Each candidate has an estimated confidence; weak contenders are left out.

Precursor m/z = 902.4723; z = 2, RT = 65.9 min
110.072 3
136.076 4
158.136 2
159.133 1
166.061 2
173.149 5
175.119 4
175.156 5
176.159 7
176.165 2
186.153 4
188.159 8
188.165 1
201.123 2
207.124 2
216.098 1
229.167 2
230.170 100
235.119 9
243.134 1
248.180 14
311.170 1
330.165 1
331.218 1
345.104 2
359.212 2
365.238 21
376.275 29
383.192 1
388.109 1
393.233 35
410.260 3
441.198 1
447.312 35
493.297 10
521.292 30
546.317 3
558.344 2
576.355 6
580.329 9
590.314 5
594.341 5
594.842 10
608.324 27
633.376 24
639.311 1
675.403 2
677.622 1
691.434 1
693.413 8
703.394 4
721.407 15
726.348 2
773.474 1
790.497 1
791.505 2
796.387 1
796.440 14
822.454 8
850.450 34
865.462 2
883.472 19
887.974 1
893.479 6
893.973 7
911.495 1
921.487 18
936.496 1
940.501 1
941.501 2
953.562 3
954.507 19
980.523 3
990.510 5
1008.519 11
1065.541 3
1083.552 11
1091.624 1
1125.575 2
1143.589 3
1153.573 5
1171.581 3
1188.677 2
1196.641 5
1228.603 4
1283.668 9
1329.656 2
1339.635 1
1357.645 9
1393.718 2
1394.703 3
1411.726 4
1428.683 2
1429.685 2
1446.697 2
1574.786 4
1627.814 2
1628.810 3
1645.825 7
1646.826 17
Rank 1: (tmt)-YQSLEASYGEAK(tmt) (prob. 99%)
Molecular formula: C75[13C]8H128N16[15N]2O26
Mass error: -8.6 ppm
Backbone bonds with an ion: 11 of 11
Protein's organism: Equus caballus
Measured neutral mass: 1802.930 Da
Order not shown by the fragments: none
Annotated peaks: 230.170 -> cleaved tag | 393.233 -> b1 | 447.312 -> y2 | 850.450 -> b5 | 521.292 -> b2 | 376.275 -> y1 | 608.324 -> b3 | 633.376 -> y4 | 365.238 -> a1 | 954.507 -> y7 | 883.472 -> y6 | 921.487 -> b6 | 721.407 -> b4 | 796.440 -> y5 | 1008.519 -> b7 | 1083.552 -> y8 | 493.297 -> a2 | 580.329 -> a3 | 1283.668 -> y10 | 1357.645 -> b10 | 693.413 -> a4 | 822.454 -> a5 | 893.973 -> prec-NH3^2 | 576.355 -> y3 | 893.479 -> prec-H2O^2 | 1196.641 -> y9 | 1153.573 -> b8-H2O | 990.510 -> b7-H2O | 590.314 -> b3-H2O | 1228.603 -> b9 | 703.394 -> b4-H2O | 136.076 -> immonium Y | 1411.726 -> y11 | 1065.541 -> y8-H2O | 980.523 -> a7 | 1171.581 -> b8 | 1394.703 -> y11-NH3 | 1143.589 -> a8 | 1429.685 -> b11 isotope | 1428.683 -> b11 | 865.462 -> y6-H2O | 201.123 -> SL internal | 1329.656 -> a10 | 1393.718 -> y11-H2O | 558.344 -> y3-H2O | 936.496 -> y7-H2O | 243.134 -> LE internal | 330.165 -> SLE internal | 216.098 -> QS internal | 1339.635 -> b10-H2O

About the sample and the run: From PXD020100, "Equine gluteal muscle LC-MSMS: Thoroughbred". The sample derives from Equus caballus. The protein sample was treated with trypsin for digestion. Recorded on Q Exactive HF.